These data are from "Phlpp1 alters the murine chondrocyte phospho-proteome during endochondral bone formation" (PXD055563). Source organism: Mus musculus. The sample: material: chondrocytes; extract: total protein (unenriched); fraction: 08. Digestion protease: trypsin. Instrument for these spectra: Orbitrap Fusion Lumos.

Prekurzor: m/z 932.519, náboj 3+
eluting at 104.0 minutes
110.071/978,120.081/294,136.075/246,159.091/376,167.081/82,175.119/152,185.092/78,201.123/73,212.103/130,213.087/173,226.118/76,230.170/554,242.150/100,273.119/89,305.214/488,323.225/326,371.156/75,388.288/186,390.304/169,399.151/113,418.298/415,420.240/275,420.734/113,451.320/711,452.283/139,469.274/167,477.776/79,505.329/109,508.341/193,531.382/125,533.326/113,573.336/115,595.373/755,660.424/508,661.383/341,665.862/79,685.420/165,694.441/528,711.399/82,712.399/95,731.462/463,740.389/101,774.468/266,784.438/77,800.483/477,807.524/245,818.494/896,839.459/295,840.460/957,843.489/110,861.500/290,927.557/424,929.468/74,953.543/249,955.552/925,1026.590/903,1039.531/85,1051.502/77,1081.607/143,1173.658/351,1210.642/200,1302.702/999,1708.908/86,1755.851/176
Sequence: [TMTpro]-LLEASHAFEVSDTGNLIVSGK[TMTpro] (high)
Modifications: a TMTpro tag on the N-terminus and a TMTpro tag on K21; Calculated mass: 2794.5362 Da; Matched intensity: 60%; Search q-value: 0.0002; Measured neutral mass: 2794.535 Da
Fragment matches: y1 at 451.32, y2 at 508.34, y3 at 595.37, y4 at 694.44, y5 at 807.52, b1 at 418.30, b2 at 531.38, b3 at 660.42, b4 at 731.46, b5 at 818.49, b6 at 955.55, b7 at 1026.59, b8 at 1173.66, b9 at 1302.70, b5-H2O at 800.48, b6-H2O²⁺ at 469.27, b15-H2O²⁺ at 929.47, a1 at 390.30, a6 at 927.56, internal TGN at 273.12, H immonium at 110.07, F immonium at 120.08, whole tag at 305.21